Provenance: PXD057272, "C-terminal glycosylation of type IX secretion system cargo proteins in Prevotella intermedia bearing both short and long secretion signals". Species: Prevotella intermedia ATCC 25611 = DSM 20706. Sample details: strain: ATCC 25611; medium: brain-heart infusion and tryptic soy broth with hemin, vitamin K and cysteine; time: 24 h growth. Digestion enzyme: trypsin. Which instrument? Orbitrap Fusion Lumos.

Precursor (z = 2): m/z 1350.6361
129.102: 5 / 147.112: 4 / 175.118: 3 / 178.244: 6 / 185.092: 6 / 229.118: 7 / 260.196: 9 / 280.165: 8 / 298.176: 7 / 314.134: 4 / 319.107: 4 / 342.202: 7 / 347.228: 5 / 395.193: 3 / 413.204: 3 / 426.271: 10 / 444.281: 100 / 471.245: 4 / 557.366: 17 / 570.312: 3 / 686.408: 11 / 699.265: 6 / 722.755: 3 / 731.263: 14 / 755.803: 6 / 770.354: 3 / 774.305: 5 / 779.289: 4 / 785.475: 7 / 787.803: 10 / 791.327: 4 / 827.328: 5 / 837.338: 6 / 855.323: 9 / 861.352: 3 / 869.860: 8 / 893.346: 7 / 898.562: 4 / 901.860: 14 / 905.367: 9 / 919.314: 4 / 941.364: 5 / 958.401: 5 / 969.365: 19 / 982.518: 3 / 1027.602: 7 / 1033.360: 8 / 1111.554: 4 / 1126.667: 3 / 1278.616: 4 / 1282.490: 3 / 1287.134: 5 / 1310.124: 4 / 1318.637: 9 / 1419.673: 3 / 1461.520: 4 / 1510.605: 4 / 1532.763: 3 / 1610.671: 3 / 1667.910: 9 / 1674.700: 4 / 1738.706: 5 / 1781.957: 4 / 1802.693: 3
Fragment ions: y1 +K at 147.112, y2 +L at 260.196, y3 +S at 347.228, y4 +P at 444.281, y5 +I at 557.366, y6 +E at 686.408, y7 +V at 785.475, y8 +I at 898.562, y9 +E at 1027.602, y10 +V at 1126.667, y15 at 1667.910, y16 +N at 1781.957, b3 +NGM[+15.9949] at 319.107, b8 at 919.314, b9 +N at 1033.360, b13 at 1461.520, b13^2 at 731.263, b14^2 +L at 787.803, b15^2 +V at 837.338, b16^2 +E at 901.860, b17^2 +I at 958.401, y1-H2O at 129.102, y4-H2O at 426.271, b8-CH4SO at 855.323, b9-CH4SO at 969.365, b12-CH4SO at 1282.490, b13-NH3^2 at 722.755, b14-CH4SO at 1510.605, b14-NH3^2 at 779.289, b16-CH4SO at 1738.706, b16-NH3^2 at 893.346, precursor-CH4SO^2 at 1318.637, internal PS at 185.092, internal DL at 229.118, internal IPS-H2O at 280.165, internal IPS at 298.176, internal PES at 314.134, internal LVE at 342.202, internal EIVE at 471.245
Putative peptide: NGM[+15.9949]M[+15.9949]C[+57.0215]VGHNPESDLVEIVEIPSLK
ID confidence: 99%
Chemical formula: C113H186N30O40S3; Calculated mass: 2699.2605 Da; Share of listed intensity explained: 77%; Cleavages seen: 14 of 23; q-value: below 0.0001; Protein: CTP synthase (pyrG, A0A2D3L8D3); Protein positions: 477-500; Taxon: Prevotella intermedia; Precursor neutral mass: 2699.258 Da; Order not shown by the fragments: N1-M3, M4-H8, P10-D13